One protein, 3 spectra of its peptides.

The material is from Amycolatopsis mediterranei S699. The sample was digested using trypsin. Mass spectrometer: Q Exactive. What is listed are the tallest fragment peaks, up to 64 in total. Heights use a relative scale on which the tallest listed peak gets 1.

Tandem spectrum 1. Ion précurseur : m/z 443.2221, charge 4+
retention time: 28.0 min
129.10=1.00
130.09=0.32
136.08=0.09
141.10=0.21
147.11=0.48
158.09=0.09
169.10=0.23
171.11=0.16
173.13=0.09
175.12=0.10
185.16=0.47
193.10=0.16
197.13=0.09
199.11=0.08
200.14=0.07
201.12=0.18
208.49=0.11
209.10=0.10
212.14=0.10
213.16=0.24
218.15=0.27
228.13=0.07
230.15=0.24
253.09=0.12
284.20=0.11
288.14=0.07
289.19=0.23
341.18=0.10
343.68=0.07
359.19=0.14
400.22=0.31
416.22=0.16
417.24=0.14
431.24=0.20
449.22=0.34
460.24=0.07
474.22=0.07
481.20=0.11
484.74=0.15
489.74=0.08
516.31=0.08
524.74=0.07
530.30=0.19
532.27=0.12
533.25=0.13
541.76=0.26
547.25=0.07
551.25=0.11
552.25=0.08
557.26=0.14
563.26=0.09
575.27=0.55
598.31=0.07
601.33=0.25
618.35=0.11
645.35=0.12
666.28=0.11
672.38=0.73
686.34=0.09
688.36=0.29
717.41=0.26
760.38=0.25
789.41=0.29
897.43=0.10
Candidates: {"TKETDLNAHDIDQAAK": "99%"}
Assignments:
129.10=1.00 y1-H2O
130.09=0.32 y1-NH3
136.08=0.09 none
141.10=0.21 none
147.11=0.48 y1
158.09=0.09 none
169.10=0.23 none
171.11=0.16 none
173.13=0.09 none
175.12=0.10 none
185.16=0.47 none
193.10=0.16 none
197.13=0.09 none
199.11=0.08 none
200.14=0.07 y2-H2O
201.12=0.18 y2-NH3
208.49=0.11 none
209.10=0.10 internal AH
212.14=0.10 b2-H2O
213.16=0.24 none
218.15=0.27 y2
228.13=0.07 internal LN
230.15=0.24 b2
253.09=0.12 internal HD
284.20=0.11 none
288.14=0.07 b5++
289.19=0.23 y3
341.18=0.10 b3-H2O
343.68=0.07 none
359.19=0.14 b3
400.22=0.31 y4-NH3
416.22=0.16 none
417.24=0.14 y4
431.24=0.20 none
449.22=0.34 y8++
460.24=0.07 b4
474.22=0.07 internal KETD
481.20=0.11 internal HDID
484.74=0.15 y9++
489.74=0.08 none
516.31=0.08 none
524.74=0.07 none
530.30=0.19 none
532.27=0.12 y5
533.25=0.13 y10-NH3++
541.76=0.26 y10++
547.25=0.07 none
551.25=0.11 none
552.25=0.08 none
557.26=0.14 b5-H2O
563.26=0.09 b10++
575.27=0.55 b5
598.31=0.07 y11++
601.33=0.25 none
618.35=0.11 none
645.35=0.12 y6
666.28=0.11 none
672.38=0.73 none
686.34=0.09 none
688.36=0.29 none
717.41=0.26 none
760.38=0.25 y7
789.41=0.29 none
897.43=0.10 none

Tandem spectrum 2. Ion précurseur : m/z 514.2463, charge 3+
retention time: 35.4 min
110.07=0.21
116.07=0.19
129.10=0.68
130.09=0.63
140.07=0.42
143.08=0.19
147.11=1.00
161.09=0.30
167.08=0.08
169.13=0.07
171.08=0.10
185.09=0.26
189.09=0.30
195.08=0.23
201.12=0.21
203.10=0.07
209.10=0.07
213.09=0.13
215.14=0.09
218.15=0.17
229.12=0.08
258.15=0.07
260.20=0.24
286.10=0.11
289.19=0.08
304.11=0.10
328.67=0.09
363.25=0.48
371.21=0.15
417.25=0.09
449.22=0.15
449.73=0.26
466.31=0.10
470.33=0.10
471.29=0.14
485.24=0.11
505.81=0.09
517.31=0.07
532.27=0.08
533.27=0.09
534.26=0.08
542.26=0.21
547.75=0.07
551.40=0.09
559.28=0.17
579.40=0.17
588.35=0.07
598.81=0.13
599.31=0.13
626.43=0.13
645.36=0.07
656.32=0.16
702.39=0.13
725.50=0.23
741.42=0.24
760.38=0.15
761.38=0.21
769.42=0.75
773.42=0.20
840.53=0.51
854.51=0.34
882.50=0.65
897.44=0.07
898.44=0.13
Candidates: {"ETDLNAHDIDQAAK": "99%"}
Assignments:
110.07=0.21 immonium H
116.07=0.19 none
129.10=0.68 y1-H2O
130.09=0.63 y1-NH3
140.07=0.42 none
143.08=0.19 none
147.11=1.00 y1
161.09=0.30 none
167.08=0.08 none
169.13=0.07 none
171.08=0.10 none
185.09=0.26 none
189.09=0.30 none
195.08=0.23 none
201.12=0.21 y2-NH3
203.10=0.07 a2
209.10=0.07 none
213.09=0.13 b2-H2O
215.14=0.09 none
218.15=0.17 y2
229.12=0.08 none
258.15=0.07 none
260.20=0.24 none
286.10=0.11 none
289.19=0.08 y3
304.11=0.10 none
328.67=0.09 none
363.25=0.48 none
371.21=0.15 none
417.25=0.09 y4
449.22=0.15 y8++
449.73=0.26 none
466.31=0.10 none
470.33=0.10 none
471.29=0.14 none
485.24=0.11 none
505.81=0.09 none
517.31=0.07 none
532.27=0.08 y5
533.27=0.09 none
534.26=0.08 none
542.26=0.21 none
547.75=0.07 none
551.40=0.09 none
559.28=0.17 none
579.40=0.17 none
588.35=0.07 none
598.81=0.13 none
599.31=0.13 none
626.43=0.13 none
645.36=0.07 y6
656.32=0.16 none
702.39=0.13 none
725.50=0.23 none
741.42=0.24 none
760.38=0.15 y7
761.38=0.21 none
769.42=0.75 none
773.42=0.20 none
840.53=0.51 none
854.51=0.34 none
882.50=0.65 none
897.44=0.07 y8
898.44=0.13 none
Further peaks fit a co-eluting peptide: STDVRPIIK, charge 2, m/z 514.81; its peaks: b2 189.09, y2 260.20, b3 304.11, y4 470.33, b5 559.28, y5 626.43, y6 725.50, b7 769.42, y7 840.53, b8 882.50

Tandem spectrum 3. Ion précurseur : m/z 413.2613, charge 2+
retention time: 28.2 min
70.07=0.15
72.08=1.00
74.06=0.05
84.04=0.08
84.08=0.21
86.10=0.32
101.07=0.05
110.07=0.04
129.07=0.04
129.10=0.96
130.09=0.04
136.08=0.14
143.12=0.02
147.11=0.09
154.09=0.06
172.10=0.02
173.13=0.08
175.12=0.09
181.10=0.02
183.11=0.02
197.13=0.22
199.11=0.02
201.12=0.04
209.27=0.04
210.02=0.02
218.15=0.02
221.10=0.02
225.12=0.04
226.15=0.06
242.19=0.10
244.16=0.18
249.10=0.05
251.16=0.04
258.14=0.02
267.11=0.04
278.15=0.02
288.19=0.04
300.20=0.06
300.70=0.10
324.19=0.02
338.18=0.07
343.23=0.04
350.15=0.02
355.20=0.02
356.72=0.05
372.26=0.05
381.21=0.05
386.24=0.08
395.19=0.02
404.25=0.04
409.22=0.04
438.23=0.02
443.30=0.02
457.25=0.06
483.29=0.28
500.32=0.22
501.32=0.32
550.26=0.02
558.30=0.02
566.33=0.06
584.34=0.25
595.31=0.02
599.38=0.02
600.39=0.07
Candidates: {"LKTPPAAK": "90%"}
Assignments:
70.07=0.15 immonium P
72.08=1.00 none
74.06=0.05 immonium T
84.04=0.08 none
84.08=0.21 immonium K-NH3
86.10=0.32 immonium L/I
101.07=0.05 none
110.07=0.04 none
129.07=0.04 none
129.10=0.96 y1-H2O
130.09=0.04 y1-NH3
136.08=0.14 none
143.12=0.02 none
147.11=0.09 y1
154.09=0.06 none
172.10=0.02 none
173.13=0.08 none
175.12=0.09 none
181.10=0.02 none
183.11=0.02 none
197.13=0.22 none
199.11=0.02 none
201.12=0.04 y2-NH3
209.27=0.04 none
210.02=0.02 none
218.15=0.02 y2
221.10=0.02 none
225.12=0.04 none
226.15=0.06 none
242.19=0.10 b2
244.16=0.18 none
249.10=0.05 none
251.16=0.04 none
258.14=0.02 none
267.11=0.04 none
278.15=0.02 none
288.19=0.04 none
300.20=0.06 none
300.70=0.10 none
324.19=0.02 none
338.18=0.07 none
343.23=0.04 b3
350.15=0.02 none
355.20=0.02 none
356.72=0.05 y7++
372.26=0.05 none
381.21=0.05 none
386.24=0.08 y4
395.19=0.02 none
404.25=0.04 precursor-H2O++
409.22=0.04 none
438.23=0.02 none
443.30=0.02 none
457.25=0.06 none
483.29=0.28 y5
500.32=0.22 none
501.32=0.32 none
550.26=0.02 none
558.30=0.02 none
566.33=0.06 y6-H2O
584.34=0.25 y6
595.31=0.02 none
599.38=0.02 none
600.39=0.07 none

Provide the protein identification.
Large ribosomal subunit protein uL11 (rplK, A0A9R0U617).

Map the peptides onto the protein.
LKTPPAAK (73-80), TKETDLNAHDIDQAAK (114-129), ETDLNAHDIDQAAK (116-129).

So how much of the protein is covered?
Coverage = 24/144 residues = 17%.